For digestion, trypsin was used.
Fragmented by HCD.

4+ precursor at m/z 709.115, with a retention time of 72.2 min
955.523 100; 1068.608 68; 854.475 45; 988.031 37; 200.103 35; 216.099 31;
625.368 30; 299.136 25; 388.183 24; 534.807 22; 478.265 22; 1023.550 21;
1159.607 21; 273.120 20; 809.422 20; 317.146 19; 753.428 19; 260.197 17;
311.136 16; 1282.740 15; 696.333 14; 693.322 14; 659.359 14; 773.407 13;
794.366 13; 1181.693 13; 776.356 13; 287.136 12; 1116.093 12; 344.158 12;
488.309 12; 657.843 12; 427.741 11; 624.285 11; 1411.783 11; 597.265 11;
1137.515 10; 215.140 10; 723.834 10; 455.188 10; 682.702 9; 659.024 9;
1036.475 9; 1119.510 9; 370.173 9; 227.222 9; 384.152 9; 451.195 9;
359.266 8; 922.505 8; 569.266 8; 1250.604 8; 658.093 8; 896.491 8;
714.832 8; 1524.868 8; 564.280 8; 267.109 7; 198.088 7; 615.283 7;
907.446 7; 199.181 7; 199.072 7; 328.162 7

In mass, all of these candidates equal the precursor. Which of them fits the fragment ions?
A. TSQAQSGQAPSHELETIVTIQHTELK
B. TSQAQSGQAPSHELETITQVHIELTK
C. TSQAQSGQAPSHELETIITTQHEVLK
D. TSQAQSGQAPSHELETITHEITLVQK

Option C.

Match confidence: almost certain
Interpreted peaks: 260.197 = y2; 359.266 = y3; 488.309 = y4; 625.368 = y5; 753.428 = y6; 854.475 = y7; 427.741 = y7++; 955.523 = y8; 478.265 = y8++; 1068.608 = y9; 534.807 = y9++; 1181.693 = y10; 1282.740 = y11; 1411.783 = y12; 1524.868 = y13; 988.031 = y17++; 659.024 = y17+++; 1023.550 = y18++; 682.702 = y18+++; 1116.093 = y20++; 1159.607 = y21++; 773.407 = y21+++; 317.146 = b3; 388.183 = b4; 776.356 = b15++; 299.136 = b3-H2O; 370.173 = b4-H2O; 198.088 = int(SQ-H2O); 200.103 = int(QA); 215.140 = int(TI); 216.099 = int(SQ); 267.109 = int(HE); 273.120 = int(QSG); 287.136 = int(SQA); 328.162 = int(QAQ); 344.158 = int(AQSG); 451.195 = int(PSHE); 564.280 = int(PSHEL); 693.322 = int(PSHELE); 659.359 = y17+++ isotope